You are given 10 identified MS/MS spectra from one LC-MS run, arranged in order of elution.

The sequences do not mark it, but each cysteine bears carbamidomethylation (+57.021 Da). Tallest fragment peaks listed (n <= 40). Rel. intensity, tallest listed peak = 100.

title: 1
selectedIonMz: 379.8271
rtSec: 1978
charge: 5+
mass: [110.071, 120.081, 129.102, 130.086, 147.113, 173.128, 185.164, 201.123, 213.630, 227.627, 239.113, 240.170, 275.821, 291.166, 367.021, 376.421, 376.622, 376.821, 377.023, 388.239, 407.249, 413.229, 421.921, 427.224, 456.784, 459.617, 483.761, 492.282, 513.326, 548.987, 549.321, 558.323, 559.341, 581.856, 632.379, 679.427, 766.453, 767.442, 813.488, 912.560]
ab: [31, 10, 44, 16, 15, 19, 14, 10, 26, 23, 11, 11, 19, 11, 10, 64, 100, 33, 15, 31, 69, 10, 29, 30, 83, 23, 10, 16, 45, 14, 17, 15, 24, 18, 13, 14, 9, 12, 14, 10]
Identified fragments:
147.113  y(1)+ +K
291.166  y(3)+ +GS
558.323  y(6)+ +PGL
813.488  y(8)+ +VR
407.249  y(8)++
912.560  y(9)+ +V
456.784  y(9)++
513.326  y(10)++ +L
581.856  y(11)++ +H
632.379  y(12)++ +T
421.921  y(12)+++
459.617  y(13)+++ +L
129.102  b(2)++ +KK
388.239  b(3)+ +M
130.086  b(3)+++
492.282  b(8)++
240.170  b(2)-NH3+
427.224  b(7)-NH3++
483.761  b(8)-NH3++
376.421  precursor-NH3^5
239.113  internal TH
110.071  imm H
376.622  precursor-NH3^5 13C
376.821  precursor-NH3^5 13C2
377.023  precursor-NH3^5 13C3
Peptide: KKMMLTHLVVRPGLGSK 0.99
Protein's organism: Homo sapiens
Precursor neutral mass: 1894.099 Da
Residues the ladder does not order: V10-R11, P12-L14, G15-S16

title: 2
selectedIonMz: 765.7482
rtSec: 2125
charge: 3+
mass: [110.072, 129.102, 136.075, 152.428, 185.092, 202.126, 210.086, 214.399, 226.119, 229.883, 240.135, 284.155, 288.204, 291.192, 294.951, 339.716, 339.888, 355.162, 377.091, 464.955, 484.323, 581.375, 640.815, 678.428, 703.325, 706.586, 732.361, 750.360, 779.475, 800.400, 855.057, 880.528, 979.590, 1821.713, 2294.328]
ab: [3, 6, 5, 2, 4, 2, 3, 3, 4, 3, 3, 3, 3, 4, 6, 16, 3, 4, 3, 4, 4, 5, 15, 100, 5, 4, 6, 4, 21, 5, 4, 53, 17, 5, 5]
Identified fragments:
484.323  y(4)+
581.375  y(5)+ +P
291.192  y(5)++
678.428  y(6)+ +P
339.716  y(6)++
779.475  y(7)+ +T
880.528  y(8)+ +T
979.590  y(9)+ +V
355.162  b(4)-H2O+
800.400  b(17)-NH3++
Peptide: EATAQKPTGSVGSTVTTPPPLVR with an M+1 precursor 0.90
Protein's organism: Homo sapiens
Precursor neutral mass: 2294.223 Da (M+1 peak)
Residues the ladder does not order: E1-T14, P20-R23

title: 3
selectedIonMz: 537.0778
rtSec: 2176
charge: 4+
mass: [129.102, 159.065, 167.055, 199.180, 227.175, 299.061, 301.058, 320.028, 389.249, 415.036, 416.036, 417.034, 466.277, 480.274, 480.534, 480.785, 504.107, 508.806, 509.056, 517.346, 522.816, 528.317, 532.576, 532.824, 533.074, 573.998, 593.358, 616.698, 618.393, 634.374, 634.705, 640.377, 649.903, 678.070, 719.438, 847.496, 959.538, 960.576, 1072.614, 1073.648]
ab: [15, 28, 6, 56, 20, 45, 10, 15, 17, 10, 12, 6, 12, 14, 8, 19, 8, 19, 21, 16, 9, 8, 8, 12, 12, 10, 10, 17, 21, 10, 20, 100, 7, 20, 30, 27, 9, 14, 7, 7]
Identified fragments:
389.249  y(3)+ +LTR
517.346  y(4)+ +K
618.393  y(5)+ +T
719.438  y(6)+ +T
847.496  y(7)+ +Q
960.576  y(8)+ +L
573.998  y(14)+++
616.698  y(15)+++ +K
640.377  y(16)+++ +A
480.534  y(16)++++
678.070  y(17)+++ +L
508.806  y(17)++++
227.175  b(2)+ +LL
1072.614  b(9)+
593.358  b(10)++ +L
649.903  b(11)++ +L
199.180  a(2)+
532.576  precursor-H2O++++
532.824  precursor-NH3++++
480.785  y(16)++++ 13C
509.056  y(17)++++ 13C
533.074  precursor-NH3++++ 13C
Peptide: LLAKNRQTFLLQTTKLTR 0.99
Protein's organism: Homo sapiens
Precursor neutral mass: 2144.282 Da
Residues the ladder does not order: N5-F9, L16-R18

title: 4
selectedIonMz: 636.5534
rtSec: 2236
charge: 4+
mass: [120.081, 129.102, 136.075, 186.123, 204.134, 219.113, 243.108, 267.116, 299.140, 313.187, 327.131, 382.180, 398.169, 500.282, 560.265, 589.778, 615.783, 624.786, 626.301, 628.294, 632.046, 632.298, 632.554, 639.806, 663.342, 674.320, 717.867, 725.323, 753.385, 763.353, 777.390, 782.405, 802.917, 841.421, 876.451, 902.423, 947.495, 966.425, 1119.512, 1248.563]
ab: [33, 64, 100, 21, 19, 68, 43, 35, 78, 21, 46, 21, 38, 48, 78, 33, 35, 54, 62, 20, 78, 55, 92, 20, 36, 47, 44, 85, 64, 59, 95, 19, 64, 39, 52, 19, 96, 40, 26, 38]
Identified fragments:
204.134  y(2)+ +GK
626.301  y(6)+
763.353  y(7)+ +H
382.180  y(7)++
1119.512  y(11)+
560.265  y(11)++
1248.563  y(12)+ +E
624.786  y(12)++
674.320  y(13)++ +V
129.102  y(1)-H2O+
186.123  y(2)-H2O+
615.783  y(12)-H2O++
725.323  b(6)-NH3+
966.425  b(9)-NH3+
589.778  b(11)-H2O++
639.806  b(12)-NH3++
632.046  precursor-H2O++++
632.298  precursor-NH3++++
313.187  internal VNV
120.081  imm F
632.554  precursor-NH3++++ 13C
Peptide: QDENRVPSGVNVEGAEVHGFSMGK 0.90
Protein's organism: Homo sapiens
Precursor neutral mass: 2542.184 Da
Residues the ladder does not order: Q1-N11, G14-V17, G19-M22, G23-K24

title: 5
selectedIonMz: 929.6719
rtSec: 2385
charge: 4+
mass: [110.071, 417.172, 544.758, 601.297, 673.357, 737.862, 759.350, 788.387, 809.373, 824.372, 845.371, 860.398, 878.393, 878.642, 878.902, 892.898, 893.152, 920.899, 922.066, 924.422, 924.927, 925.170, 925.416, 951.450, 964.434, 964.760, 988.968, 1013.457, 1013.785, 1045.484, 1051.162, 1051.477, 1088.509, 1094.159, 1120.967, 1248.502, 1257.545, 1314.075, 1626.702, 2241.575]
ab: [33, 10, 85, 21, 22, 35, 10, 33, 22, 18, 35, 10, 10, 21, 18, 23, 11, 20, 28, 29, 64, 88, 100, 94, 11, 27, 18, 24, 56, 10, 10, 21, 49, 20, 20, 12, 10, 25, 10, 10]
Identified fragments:
673.357  y(6)+
788.387  y(7)+ +D
951.450  y(8)+ +Y
1088.509  y(9)+ +H
544.758  y(9)++
601.297  y(10)++ +I
737.862  y(13)++ +SSV
924.422  y(16)++ +EED
1045.484  y(18)++ +NK
759.350  y(20)+++ +GE
964.434  y(25)+++
1013.457  y(26)+++ +F
1051.162  y(27)+++ +L
1094.159  y(28)+++ +E
878.393  y(30)++++ +TE
824.372  b(7)+
1120.967  b(19)++
1257.545  b(22)++ +SSV
1314.075  b(23)++ +I
922.066  b(24)+++ +H
417.172  b(4)-H2O+
925.416  b(16)-H2O++
924.927  precursor-H2O++++
925.170  precursor-NH3++++
110.071  imm H
878.642  y(30)++++ 13C
964.760  y(25)+++ 13C
1013.785  y(26)+++ 13C
Peptide: FGTEELFKDENEGENKEEDSSVIHYDNEAIAR with an M+1 precursor 0.90
Protein's organism: Homo sapiens
Precursor neutral mass: 3714.658 Da (M+1 peak)
Residues the ladder does not order: F1-G2, T3-E4, K8-E12, G13-E14, N15-K16, E17-D19, S20-V22, N27-R32

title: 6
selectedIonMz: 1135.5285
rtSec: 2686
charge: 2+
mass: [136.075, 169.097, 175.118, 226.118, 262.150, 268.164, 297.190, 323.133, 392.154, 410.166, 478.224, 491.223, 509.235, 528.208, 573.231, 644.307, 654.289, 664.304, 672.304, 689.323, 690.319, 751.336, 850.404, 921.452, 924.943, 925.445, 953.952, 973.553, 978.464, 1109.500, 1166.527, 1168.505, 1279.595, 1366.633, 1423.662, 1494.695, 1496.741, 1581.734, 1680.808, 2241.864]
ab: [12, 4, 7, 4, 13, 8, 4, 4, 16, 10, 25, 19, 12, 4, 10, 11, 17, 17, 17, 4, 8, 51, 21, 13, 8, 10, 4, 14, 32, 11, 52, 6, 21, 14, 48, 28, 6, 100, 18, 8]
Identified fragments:
175.118  y(1)+ +R
262.150  y(2)+ +S
478.224  y(4)+ +SE
664.304  y(5)+ +W
751.336  y(6)+ +S
850.404  y(7)+ +V
921.452  y(8)+ +A
978.464  y(9)+ +G
1109.500  y(10)+ +M
1166.527  y(11)+ +G
1279.595  y(12)+ +L
1366.633  y(13)+ +S
1423.662  y(14)+ +G
1494.695  y(15)+ +A
1581.734  y(16)+ +S
1680.808  y(17)+ +V
924.943  y(19)++ +PA
689.323  b(7)+
573.231  b(6)-NH3+
672.304  b(7)-NH3+
169.097  internal PA
226.118  internal GPA
268.164  internal PAV
136.075  imm Y
925.445  y(19)++ 13C
Peptide: YSNGPAVSAGSLGMGAVSWSESR 0.99
Protein's organism: Homo sapiens
Precursor neutral mass: 2269.042 Da
Residues the ladder does not order: Y1-G4, P5-A6, S20-E21

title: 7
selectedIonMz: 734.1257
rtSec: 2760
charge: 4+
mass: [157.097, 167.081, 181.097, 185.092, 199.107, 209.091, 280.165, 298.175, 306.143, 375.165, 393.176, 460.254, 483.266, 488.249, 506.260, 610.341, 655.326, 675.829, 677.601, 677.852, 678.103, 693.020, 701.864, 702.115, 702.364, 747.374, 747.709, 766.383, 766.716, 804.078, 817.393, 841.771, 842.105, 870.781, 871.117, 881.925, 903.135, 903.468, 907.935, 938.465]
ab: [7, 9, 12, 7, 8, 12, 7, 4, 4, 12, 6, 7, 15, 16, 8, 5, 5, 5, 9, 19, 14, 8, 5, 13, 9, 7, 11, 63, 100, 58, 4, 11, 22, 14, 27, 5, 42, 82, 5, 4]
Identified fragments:
483.266  y(5)+
675.829  y(14)++
655.326  y(20)+++
693.020  y(21)+++ +L
747.374  y(22)+++ +Y
766.383  y(23)+++ +G
804.078  y(24)+++ +L
841.771  y(25)+++ +L
870.781  y(26)+++ +S
903.135  y(27)+++ +P
677.601  y(27)++++
701.864  y(28)++++ +P
209.091  b(2)-H2O+
306.143  b(3)-H2O+
393.176  b(4)-H2O+
506.260  b(5)-H2O+
199.107  a(2)+
280.165  internal PSL-H2O
298.175  internal PSL
677.852  y(27)++++ 13C
678.103  y(27)++++ 13C2
702.115  y(28)++++ 13C
702.364  y(28)++++ 13C2
747.709  y(22)+++ 13C
766.716  y(23)+++ 13C
842.105  y(25)+++ 13C
871.117  y(26)+++ 13C
903.468  y(27)+++ 13C
Peptide: EPPSLLGYLSLRAGEGRPNGEGAEPGPGR 0.90
Protein's organism: Homo sapiens
Precursor neutral mass: 2932.474 Da
Residues the ladder does not order: S10-E15, G16-E24, P25-R29

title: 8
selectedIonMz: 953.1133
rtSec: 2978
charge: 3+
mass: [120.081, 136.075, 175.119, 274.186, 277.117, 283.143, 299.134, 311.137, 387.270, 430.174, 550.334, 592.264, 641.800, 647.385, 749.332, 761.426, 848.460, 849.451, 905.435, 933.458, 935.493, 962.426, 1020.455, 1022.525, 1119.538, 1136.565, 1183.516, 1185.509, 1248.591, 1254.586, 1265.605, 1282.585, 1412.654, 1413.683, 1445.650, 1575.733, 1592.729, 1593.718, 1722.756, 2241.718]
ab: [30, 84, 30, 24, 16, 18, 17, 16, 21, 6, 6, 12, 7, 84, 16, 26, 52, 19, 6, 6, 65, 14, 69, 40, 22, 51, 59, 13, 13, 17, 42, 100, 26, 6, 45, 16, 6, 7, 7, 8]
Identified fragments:
175.119  y(1)+ +R
274.186  y(2)+ +V
387.270  y(3)+ +L
550.334  y(4)+ +Y
647.385  y(5)+ +P
761.426  y(6)+ +N
848.460  y(7)+ +S
935.493  y(8)+ +S
1022.525  y(9)+ +S
1136.565  y(10)+ +N
1265.605  y(11)+ +E
1575.733  y(13)+ +YF
299.134  b(3)+ +(+42.01)-AAN
430.174  b(4)+ +M
749.332  b(6)+ +YR
905.435  b(8)+ +VG
1020.455  b(9)+ +D
1183.516  b(10)+ +Y
592.264  b(10)++
1282.585  b(11)+ +V
641.800  b(11)++
1445.650  b(12)+ +Y
1592.729  b(13)+ +F
1119.538  y(10)-NH3+
1248.591  y(11)-NH3+
1254.586  a(11)+
277.117  internal FE
283.143  internal YF-CO
311.137  internal YF
120.081  imm F
136.075  imm Y
Peptide: (+42.01)-AANMYRVGDYVYFENSSSNPYLVR 0.99
Protein's organism: Homo sapiens
Precursor neutral mass: 2856.318 Da
Residues the ladder does not order: A1-N3, Y5-R6, V7-G8

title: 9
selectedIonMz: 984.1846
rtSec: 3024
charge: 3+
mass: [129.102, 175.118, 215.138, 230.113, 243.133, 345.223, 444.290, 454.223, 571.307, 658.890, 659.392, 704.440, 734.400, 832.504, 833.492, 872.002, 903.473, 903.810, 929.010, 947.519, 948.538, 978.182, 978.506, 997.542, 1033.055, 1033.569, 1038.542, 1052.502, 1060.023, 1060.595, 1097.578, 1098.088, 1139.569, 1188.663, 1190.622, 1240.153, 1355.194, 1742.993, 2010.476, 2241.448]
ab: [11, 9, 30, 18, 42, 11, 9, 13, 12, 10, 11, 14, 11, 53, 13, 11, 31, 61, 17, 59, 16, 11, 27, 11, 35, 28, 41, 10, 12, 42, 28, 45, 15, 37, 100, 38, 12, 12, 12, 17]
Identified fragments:
175.118  y(1)+ +R
345.223  y(3)+ +VA
444.290  y(4)+ +V
704.440  y(6)+ +FL
832.504  y(7)+ +Q
947.519  y(8)+ +D
1060.595  y(9)+ +I
1188.663  y(10)+ +Q
658.890  y(11)++ +K
1742.993  y(15)+
872.002  y(15)++
929.010  y(16)++ +N
997.542  y(17)++ +H
1033.055  y(18)++ +A
1097.578  y(19)++ +E
1190.622  y(20)++ +W
1240.153  y(21)++ +V
903.473  y(23)+++ +TQ
243.133  b(2)+ +LE
571.307  b(5)+ +TQV
1060.023  b(18)++
454.223  b(4)-H2O+
215.138  a(2)+
978.182  precursor-H2O+++
978.506  precursor-NH3+++
230.113  internal TQ
659.392  y(11)++ 13C
903.810  y(23)+++ 13C
1098.088  y(19)++ 13C
Peptide: LETQVWEAHNPLTDKQIDQFLVVAR 0.99
Protein's organism: Homo sapiens
Precursor neutral mass: 2949.532 Da
Residues the ladder does not order: L1-E2, T3-Q4, P11-D14, F20-L21, V23-A24

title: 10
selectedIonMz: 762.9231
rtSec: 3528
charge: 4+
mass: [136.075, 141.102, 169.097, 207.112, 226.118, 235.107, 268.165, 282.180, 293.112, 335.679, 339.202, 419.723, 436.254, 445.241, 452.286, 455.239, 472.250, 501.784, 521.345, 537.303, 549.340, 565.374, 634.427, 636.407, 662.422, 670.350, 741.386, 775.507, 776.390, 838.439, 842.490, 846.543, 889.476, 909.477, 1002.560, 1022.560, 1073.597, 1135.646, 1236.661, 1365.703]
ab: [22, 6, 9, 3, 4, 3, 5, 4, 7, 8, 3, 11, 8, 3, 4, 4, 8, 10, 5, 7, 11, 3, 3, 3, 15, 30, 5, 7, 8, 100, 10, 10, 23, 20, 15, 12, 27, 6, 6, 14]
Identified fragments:
472.250  y(4)+
670.350  y(6)+ +PT
335.679  y(6)++
741.386  y(7)+ +A
838.439  y(8)+ +P
419.723  y(8)++
909.477  y(9)+ +A
455.239  y(9)++
1022.560  y(10)+ +L
1135.646  y(11)+ +L
842.490  y(17)++
169.097  b(2)+ +AP
776.390  b(8)+
889.476  b(9)+ +L
1002.560  b(10)+ +L
1073.597  b(11)+ +A
1236.661  b(12)+ +Y
1365.703  b(13)+ +E
141.102  a(2)+
207.112  internal AY-CO
226.118  internal PQ
235.107  internal AY
268.165  internal PLG
282.180  internal PAL
293.112  internal YE
339.202  internal LGPA
436.254  internal PLGPA
549.340  internal PLGPAL
136.075  imm Y
Peptide: APQPPDLGLLAYEPLGPALLLAPAPTPAER 0.90
Protein's organism: Homo sapiens
Precursor neutral mass: 3047.663 Da
Residues the ladder does not order: A1-P2, Q3-G8, P14-L19, P25-T26, P27-R30

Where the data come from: Derived from Homo sapiens. The proteins were cleaved with trypsin. Fragmented using HCD.